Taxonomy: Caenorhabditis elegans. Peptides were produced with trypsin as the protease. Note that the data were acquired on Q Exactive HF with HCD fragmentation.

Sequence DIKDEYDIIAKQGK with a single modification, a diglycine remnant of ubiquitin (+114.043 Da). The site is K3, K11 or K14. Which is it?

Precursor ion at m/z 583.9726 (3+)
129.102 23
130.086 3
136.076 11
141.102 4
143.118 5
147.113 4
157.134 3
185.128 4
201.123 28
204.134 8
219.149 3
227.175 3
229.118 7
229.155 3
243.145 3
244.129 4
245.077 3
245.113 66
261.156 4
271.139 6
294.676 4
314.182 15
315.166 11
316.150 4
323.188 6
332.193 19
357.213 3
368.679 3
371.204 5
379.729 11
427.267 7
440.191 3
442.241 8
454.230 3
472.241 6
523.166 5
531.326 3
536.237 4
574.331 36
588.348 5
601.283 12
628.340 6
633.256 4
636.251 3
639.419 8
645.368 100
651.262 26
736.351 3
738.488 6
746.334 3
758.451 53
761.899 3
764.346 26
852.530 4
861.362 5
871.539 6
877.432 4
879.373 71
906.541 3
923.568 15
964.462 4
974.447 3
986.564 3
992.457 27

Putting the modification on K11 matches y1 at 147.113, y2 at 204.134 and y3 at 332.193; putting it on K14 does not. y5 at 645.368, y6 at 758.451 and b7 at 879.373 will fit K11 but will not fit K3. The peptide is DIKDEYDIIAK[GG]QGK, with the modification on K11.

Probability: 99%
Fragment matches:
mz,ion
645.368,y5
879.373,b7
758.451,y6
574.331,y4
201.123,a2
992.457,b8
764.346,b6
129.102,y1-H2O
332.193,y3
314.182,y3-H2O
601.283,b5
136.076,immonium Y
315.166,y3-NH3
379.729,y6^2
442.241,int. AK[GG]Q
204.134,y2
229.118,b2
427.267,int. IAK[GG]
628.340,y5-NH3
871.539,y7
472.241,b4
323.188,y5^2
523.166,int. DEYD
861.362,b7-H2O
371.204,int. K[GG]Q
147.113,y1
244.129,int. KD
964.462,a8
185.128,int. IA
536.237,int. KDEY
157.134,int. IA-CO
440.191,b7^2
357.213,b3
736.351,a6
974.447,b8-H2O
986.564,y8
454.230,b4-H2O
227.175,int. II
130.086,y1-NH3
245.077,int. DE
746.334,b6-H2O